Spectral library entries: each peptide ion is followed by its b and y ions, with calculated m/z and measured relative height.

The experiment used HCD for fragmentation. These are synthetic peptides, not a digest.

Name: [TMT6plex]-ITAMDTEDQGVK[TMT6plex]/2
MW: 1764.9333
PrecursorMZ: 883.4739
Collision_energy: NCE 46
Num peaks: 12
343.254 100 b1
376.276 78 y1
444.302 86 b2
475.344 15 y2
515.339 54 b3
532.366 23 y3
646.380 16 b4
660.424 17 y4
761.406 45 b5
775.451 5 y5
862.454 5 b6
1106.524 10 b8

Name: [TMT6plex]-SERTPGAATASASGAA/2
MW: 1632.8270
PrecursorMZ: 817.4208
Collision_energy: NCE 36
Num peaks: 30
161.092 15 y2
218.114 7 y3
305.146 9 y4
317.202 4 b1
376.183 3 y5
446.245 7 b2
463.215 2 y6
500.275 9 b8++
534.252 1 y7
550.799 31 b9++
586.317 48 b10++
602.346 8 b3
629.833 100 b11++
665.352 70 b12++
703.394 7 b4
708.868 69 b13++
737.378 89 b14++
772.897 48 b15++
857.468 2 b6
928.505 4 b7
931.448 3 y12
999.542 5 b8
1100.590 5 b9
1171.627 7 b10
1188.597 3 y14
1258.659 6 b11
1317.639 2 y15
1329.696 5 b12
1416.728 2 b13
1473.750 2 b14

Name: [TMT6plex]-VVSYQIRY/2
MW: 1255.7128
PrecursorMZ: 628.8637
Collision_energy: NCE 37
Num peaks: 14
182.081 8 y1
329.239 72 b1
338.182 12 y2
428.307 40 b2
451.266 9 y3
515.339 85 b3
538.327 39 b7++
579.325 11 y4
678.402 68 b4
742.388 10 y5
806.461 100 b5
829.420 36 y6
919.545 21 b6
928.489 69 y7

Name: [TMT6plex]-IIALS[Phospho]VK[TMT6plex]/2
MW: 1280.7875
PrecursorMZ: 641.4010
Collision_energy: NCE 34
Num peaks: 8
343.254 100 b1
376.276 48 y1
456.338 58 b2
475.344 45 y2
527.375 44 b3
640.460 26 b4
642.343 5 y3
939.548 3 y6

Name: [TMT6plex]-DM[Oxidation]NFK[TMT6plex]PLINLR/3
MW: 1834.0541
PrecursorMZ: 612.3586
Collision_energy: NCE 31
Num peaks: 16
175.119 54 y1
288.203 5 y2
345.197 30 b1
402.246 7 y3
515.330 5 y4
541.866 9 y7++
555.805 100 b5++
615.400 17 y8++
660.873 20 b7++
672.422 30 y9++
717.415 30 b8++
725.467 66 y6
745.939 37 y10++
774.436 62 b9++
830.978 31 b10++
1082.725 7 y7

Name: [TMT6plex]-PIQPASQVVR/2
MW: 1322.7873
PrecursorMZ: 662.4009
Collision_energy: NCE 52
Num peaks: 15
175.119 99 y1
274.187 13 y2
327.223 11 b1
373.256 7 y3
440.307 78 b2
501.314 6 y4
568.366 100 b3
588.346 5 y5
659.383 3 y6
665.418 3 b4
736.456 11 b5
756.436 15 y7
823.488 6 b6
884.495 2 y8
997.579 2 y9

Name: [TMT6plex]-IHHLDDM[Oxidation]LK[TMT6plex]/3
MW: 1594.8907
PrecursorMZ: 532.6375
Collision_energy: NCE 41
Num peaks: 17
240.660 2 b2++
309.190 27 b3++
343.254 37 b1
365.732 5 b4++
376.276 30 y1
423.245 14 b5++
480.313 100 b2
480.759 16 b6++
489.360 17 y2
554.276 1 b7++
558.800 1 y7++
617.372 15 b3
636.395 3 y3
751.422 1 y4
845.483 2 b5
866.449 3 y5
960.510 2 b6

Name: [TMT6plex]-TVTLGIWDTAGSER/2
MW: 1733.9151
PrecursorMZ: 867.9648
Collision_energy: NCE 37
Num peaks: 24
175.119 36 y1
304.162 4 y2
331.218 49 b1
391.194 3 y3
430.286 33 b2
448.215 7 y4
519.252 8 y5
531.334 38 b3
620.300 100 y6
644.418 19 b4
701.440 47 b5
735.327 8 y7
814.524 36 b6
921.406 15 y8
1000.603 6 b7
1034.490 6 y9
1091.512 28 y10
1115.630 22 b8
1204.596 15 y11
1216.677 3 b9
1305.643 22 y12
1344.736 2 b11
1404.712 16 y13
1560.811 6 b13

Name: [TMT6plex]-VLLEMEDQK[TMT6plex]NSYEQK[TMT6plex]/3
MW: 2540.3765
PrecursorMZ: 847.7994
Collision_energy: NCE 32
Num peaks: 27
329.239 38 b1
376.276 23 y1
442.323 31 b2
504.334 15 y2
555.407 23 b3
633.377 15 y3
677.890 15 y7++
684.449 23 b4
741.919 100 y8++
772.942 15 b9++
796.440 8 y4
799.433 15 y9++
815.490 15 b5
829.963 15 b10++
863.954 8 y10++
873.479 8 b11++
883.472 15 y5
929.474 23 y11++
944.532 8 b6
955.011 8 b12++
993.996 31 y12++
997.515 15 y6
1019.532 23 b13++
1050.538 23 y13++
1059.559 54 b7
1083.561 8 b14++
1107.080 54 y14++

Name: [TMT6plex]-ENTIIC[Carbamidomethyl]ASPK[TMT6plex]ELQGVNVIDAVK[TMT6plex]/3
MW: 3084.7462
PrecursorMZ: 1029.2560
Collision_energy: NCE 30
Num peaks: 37
359.213 18 b1
376.276 51 y1
473.256 8 b2
475.344 12 y2
546.381 87 y3
574.303 18 b3
661.408 28 y4
687.387 40 b4
774.492 31 y5
786.945 17 b10++
800.472 34 b5
851.466 40 b11++
873.561 10 y6
908.008 39 b12++
960.502 12 b6
972.037 58 b13++
984.598 59 y14++
987.604 35 y7
1000.548 29 b14++
1031.539 17 b7
1050.082 47 b15++
1063.633 18 y16++
1086.672 7 y8
1107.104 31 b16++
1118.571 34 b8
1143.648 73 y17++
1156.638 41 b17++
1200.190 46 y18++
1213.180 33 b18++
1256.732 13 y19++
1270.693 100 b19++
1306.212 16 b20++
1307.256 13 y20++
1355.746 27 b21++
1364.278 14 y21++
1384.836 13 y11
1513.879 6 y12

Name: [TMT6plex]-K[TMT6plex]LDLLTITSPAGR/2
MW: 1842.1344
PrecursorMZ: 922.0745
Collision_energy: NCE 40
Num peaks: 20
175.119 56 y1
232.140 8 y2
400.230 44 y4
487.262 13 y5
571.881 41 b6++
587.428 60 b1
588.310 13 y6
700.512 16 b2
701.394 8 y7
802.442 16 y8
815.539 100 b3
915.526 19 y9
928.623 36 b4
1028.610 99 y10
1041.707 25 b5
1142.755 17 b6
1143.637 23 y11
1255.839 13 b7
1256.721 35 y12
1669.030 14 b12

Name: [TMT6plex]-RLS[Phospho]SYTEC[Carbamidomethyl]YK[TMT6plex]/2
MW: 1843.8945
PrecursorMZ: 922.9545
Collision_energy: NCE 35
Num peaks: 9
376.276 100 y1
386.271 92 b1
499.355 18 b2
539.339 38 y2
699.370 58 y3
828.412 26 y4
929.460 25 y5
1092.523 13 y6
1179.555 31 y7

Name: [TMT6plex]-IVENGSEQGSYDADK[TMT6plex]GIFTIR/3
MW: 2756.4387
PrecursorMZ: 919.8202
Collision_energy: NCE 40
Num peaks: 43
175.119 63 y1
288.203 12 y2
343.254 100 b1
389.251 10 y3
442.323 58 b2
532.345 55 y7++
536.319 15 y4
571.365 45 b3
589.858 3 y8++
625.377 41 y9++
649.403 5 y5
682.890 4 y10++
685.408 26 b4
706.425 20 y6
742.430 24 b5
764.422 3 y11++
807.938 2 y12++
829.462 26 b6
836.449 6 y13++
900.478 5 y14++
958.504 24 b7
964.999 3 y15++
1008.515 2 y16++
1037.026 2 y17++
1055.029 4 b16++
1063.682 37 y7
1086.563 11 b8
1094.048 3 y18++
1111.571 3 b17++
1143.584 7 b9
1178.709 6 y8
1185.105 2 b18++
1208.103 3 y20++
1230.616 4 b10
1249.747 19 y9
1292.171 4 b20++
1364.774 7 y10
1393.680 2 b11
1508.707 7 b12
1527.837 4 y11
1614.869 3 y12
1671.890 9 y13
1694.771 5 b14

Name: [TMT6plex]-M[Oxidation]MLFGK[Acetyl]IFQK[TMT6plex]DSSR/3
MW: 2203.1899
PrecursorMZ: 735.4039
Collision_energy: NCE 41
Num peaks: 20
175.119 37 y1
262.151 9 y2
349.183 100 y3
377.206 10 b1
464.210 11 y4
508.246 7 b2
548.801 8 y7++
605.343 4 y8++
621.330 7 b3
690.396 7 y9++
718.907 5 y10++
792.441 10 y11++
821.468 5 y5
848.983 7 y12++
914.503 8 y13++
949.526 9 y6
995.526 4 b6
1096.595 13 y7
1209.679 6 y8
1436.806 7 y10